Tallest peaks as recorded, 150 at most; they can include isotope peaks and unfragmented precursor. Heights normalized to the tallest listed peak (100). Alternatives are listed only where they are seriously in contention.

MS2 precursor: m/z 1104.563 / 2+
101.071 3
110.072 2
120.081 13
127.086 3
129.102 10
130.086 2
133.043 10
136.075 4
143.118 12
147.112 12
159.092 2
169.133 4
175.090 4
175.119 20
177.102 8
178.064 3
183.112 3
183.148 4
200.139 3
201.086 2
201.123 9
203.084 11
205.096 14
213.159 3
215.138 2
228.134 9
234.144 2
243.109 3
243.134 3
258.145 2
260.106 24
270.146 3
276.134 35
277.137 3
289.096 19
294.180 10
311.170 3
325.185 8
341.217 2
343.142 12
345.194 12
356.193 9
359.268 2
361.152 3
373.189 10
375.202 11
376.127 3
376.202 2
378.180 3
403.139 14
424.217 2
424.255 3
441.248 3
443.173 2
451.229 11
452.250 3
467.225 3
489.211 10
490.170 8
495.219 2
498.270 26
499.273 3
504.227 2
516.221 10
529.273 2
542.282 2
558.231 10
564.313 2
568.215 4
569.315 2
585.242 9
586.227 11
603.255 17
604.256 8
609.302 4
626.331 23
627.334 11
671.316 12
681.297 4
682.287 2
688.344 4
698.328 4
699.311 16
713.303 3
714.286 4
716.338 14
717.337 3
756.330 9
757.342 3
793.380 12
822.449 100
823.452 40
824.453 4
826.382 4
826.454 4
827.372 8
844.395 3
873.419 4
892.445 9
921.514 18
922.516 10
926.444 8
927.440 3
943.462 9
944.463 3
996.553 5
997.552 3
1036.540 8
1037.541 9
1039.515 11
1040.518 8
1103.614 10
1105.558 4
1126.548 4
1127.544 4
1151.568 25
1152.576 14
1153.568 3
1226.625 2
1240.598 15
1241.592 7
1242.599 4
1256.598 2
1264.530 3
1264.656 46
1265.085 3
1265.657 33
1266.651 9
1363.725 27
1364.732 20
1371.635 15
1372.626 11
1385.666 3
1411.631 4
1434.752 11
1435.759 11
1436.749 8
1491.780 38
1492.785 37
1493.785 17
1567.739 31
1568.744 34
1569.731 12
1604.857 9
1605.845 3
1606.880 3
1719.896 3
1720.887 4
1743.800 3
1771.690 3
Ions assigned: immonium Q (101.07); immonium F (120.08); y1-H2O (129.10); y1-NH3 (130.09); immonium C(cam) (133.04); y1 (147.11); internal GF-CO (177.10); b2-H2O (183.11); internal NL-CO (200.14); b2 (201.12); internal GF (205.10); internal VL (213.16); internal NL (228.13); internal QN (243.11); internal C[+57.0215]Q (289.10); y2 (294.18); internal PVQ (325.19); internal LGAV (341.22); b3-H2O (343.14); internal QNL (356.19); b3 (361.15); internal SC[+57.0215]Q (376.13); internal C[+57.0215]QN (403.14); y3-NH3 (424.22); internal VPVQ (424.26); y3 (441.25); b4 (489.21); internal SC[+57.0215]QN (490.17); y4 (498.27); y4 13C (499.27); internal C[+57.0215]QNL (516.22); internal PVQGF (529.27); b5-H2O (585.24); b5-NH3 (586.23); b5 (603.26); b5 13C (604.26); y5-NH3 (609.30); y5 (626.33); y5 13C (627.33); a6 (688.34); b6-H2O (698.33); b6-NH3 (699.31); b6 (716.34); b6 13C (717.34); b7-NH3 (756.33); y7 (822.45); y7 13C (823.45); y7 13C2 (824.45); b8-H2O (826.38); b8-NH3 (827.37); b8 (844.40); y8 (921.51); y8 13C (922.52); b9-NH3 (926.44); b9-NH3 13C (927.44); b9 (943.46); b9 13C (944.46); y9 (1036.54); y9 13C (1037.54); b10-NH3 (1039.52); b10-NH3 13C (1040.52); y10 (1151.57); y10 13C (1152.58); y11 (1264.66); y11 13C (1265.66); y11 13C2 (1266.65); y12 (1363.73); y12 13C (1364.73); b13 (1385.67); y13 (1434.75); y13 13C (1435.76); y14 (1491.78); y14 13C (1492.79); y14 13C2 (1493.79); y15 (1604.86)
Peptide call: LSC[+57.0215]QNLGAVLDDVPVQGFFK picked at isotope +1, fairly high, 90%
Modified residues: carbamidomethylation on C3; Calculated monoisotopic mass: 2206.1092 Da; Intensity explained: 65%; Bond coverage: 17 of 19; Order not shown by the fragments: L1-S2, P14-V15

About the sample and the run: Source organism: Homo sapiens. Conditions of this sample: method: strong cation exchange fractionation; extract: strong cation exchange peptide fraction; fraction: SCX fraction X. Proteolysis was carried out with trypsin. Ions fragmented via HCD.